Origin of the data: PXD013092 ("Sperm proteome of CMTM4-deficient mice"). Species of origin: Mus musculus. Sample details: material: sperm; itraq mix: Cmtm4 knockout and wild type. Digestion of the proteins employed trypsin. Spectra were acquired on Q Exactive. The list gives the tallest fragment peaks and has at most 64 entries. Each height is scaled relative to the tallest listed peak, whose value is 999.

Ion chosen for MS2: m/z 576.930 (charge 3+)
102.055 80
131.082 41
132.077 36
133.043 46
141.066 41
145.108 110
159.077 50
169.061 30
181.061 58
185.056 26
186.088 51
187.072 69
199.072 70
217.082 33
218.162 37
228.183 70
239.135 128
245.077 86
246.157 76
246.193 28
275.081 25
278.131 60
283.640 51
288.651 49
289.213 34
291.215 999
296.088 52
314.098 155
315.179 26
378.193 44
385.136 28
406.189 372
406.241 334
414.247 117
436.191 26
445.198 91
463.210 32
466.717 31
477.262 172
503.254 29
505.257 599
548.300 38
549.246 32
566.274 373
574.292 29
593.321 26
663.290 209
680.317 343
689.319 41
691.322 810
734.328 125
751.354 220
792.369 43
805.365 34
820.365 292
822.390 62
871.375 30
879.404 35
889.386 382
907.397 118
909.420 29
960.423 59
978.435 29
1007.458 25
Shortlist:
1) [+144.1021]-TC[+57.0215]VADESAANC[+57.0215]DK[+144.1021], 99%
PTMs: an iTRAQ 4-plex tag on the N-terminus, carbamidomethylation on C2, carbamidomethylation on C11 and an iTRAQ 4-plex tag on K13 | Chemical formula: C62[13C]6H113N19[15N]2O27S2 | Calculated monoisotopic mass: 1727.7698 Da | Intensity explained: 84% | Cleavages seen: 11 of 12 | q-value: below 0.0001 | Protein: Albumin (Alb, P07724) | Measured neutral mass: 1727.768 Da | Stretches of unproven order: A4-D5
Assignments:
| m/z | ion |
|---|---|
| 102.055 | E immonium |
| 131.082 | int. SA-CO |
| 133.043 | C(cam) immonium |
| 141.066 | int. SA-H2O |
| 145.108 | whole tag |
| 159.077 | int. SA |
| 186.088 | int. AN |
| 187.072 | int. AD |
| 199.072 | int. ES-H2O |
| 217.082 | int. ES |
| 218.162 | a1 |
| 245.077 | int. DE |
| 246.157 | b1 |
| 275.081 | int. NC[+57.0215] |
| 283.640 | y3(2+) |
| 291.215 | y1 |
| 378.193 | a2 |
| 406.189 | b2 |
| 406.241 | y2 |
| 477.262 | a3 |
| 505.257 | b3 |
| 549.246 | y3-NH3 |
| 566.274 | y3 |
| 663.290 | y4-NH3 |
| 680.317 | y4 |
| 691.322 | b5 |
| 734.328 | y5-NH3 |
| 751.354 | y5 |
| 792.369 | a6 |
| 805.365 | y6-NH3 |
| 820.365 | b6 |
| 822.390 | y6 |
| 879.404 | a7 |
| 889.386 | b7-H2O |
| 907.397 | b7 |
| 909.420 | y7 |
| 960.423 | b8-H2O |
| 978.435 | b8 |